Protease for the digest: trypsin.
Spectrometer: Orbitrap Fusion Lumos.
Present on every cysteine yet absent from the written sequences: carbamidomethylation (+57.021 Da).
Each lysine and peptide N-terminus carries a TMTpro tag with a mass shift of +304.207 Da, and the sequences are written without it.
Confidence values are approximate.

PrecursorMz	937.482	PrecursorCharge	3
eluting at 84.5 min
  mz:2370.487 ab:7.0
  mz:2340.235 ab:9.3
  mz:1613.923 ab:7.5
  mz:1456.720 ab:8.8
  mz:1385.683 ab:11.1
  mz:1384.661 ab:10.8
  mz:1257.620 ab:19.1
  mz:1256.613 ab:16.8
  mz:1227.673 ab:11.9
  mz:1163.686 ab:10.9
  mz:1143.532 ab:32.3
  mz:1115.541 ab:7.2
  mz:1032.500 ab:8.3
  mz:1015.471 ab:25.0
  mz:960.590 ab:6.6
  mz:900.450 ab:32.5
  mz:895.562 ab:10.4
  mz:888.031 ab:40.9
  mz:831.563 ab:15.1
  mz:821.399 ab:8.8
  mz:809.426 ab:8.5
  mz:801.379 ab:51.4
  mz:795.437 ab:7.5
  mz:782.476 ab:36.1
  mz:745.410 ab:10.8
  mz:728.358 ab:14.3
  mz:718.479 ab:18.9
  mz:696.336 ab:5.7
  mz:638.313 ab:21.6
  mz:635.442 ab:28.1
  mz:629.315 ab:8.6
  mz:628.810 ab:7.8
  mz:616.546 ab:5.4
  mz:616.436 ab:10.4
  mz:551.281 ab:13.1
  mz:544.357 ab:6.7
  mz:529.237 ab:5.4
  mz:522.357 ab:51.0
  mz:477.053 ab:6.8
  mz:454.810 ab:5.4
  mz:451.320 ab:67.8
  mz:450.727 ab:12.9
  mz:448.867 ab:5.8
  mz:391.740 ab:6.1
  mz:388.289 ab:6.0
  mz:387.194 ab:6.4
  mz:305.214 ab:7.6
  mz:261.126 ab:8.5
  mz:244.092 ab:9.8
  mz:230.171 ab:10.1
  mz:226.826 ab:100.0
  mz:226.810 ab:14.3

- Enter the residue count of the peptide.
  Peptide length = 20 residues.

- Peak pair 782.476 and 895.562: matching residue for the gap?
  Observed 113.086, residue mass 113.084, matched to leucine or isoleucine (L/I).

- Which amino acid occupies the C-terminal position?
  Lysine (K)

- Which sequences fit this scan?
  {"MDSYVDQLQAQGGSMIM[Oxidation]LAK": "high"}

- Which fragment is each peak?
  internal DQ	244.092
internal IM[Oxidation]	261.126
intact tag	305.214
y4^2	391.740
y1	451.320
y2	522.357
b2	551.281
y3	635.442
b3	638.313
y4-CH4SO	718.479
y4	782.476
b4	801.379
y5-CH4SO	831.563
y5	895.562
b5	900.450
b6	1015.471
a7	1115.541
b7	1143.532
y9	1227.673
b8	1256.613
b8 iso1	1257.620
b9	1384.661

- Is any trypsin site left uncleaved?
  It has none.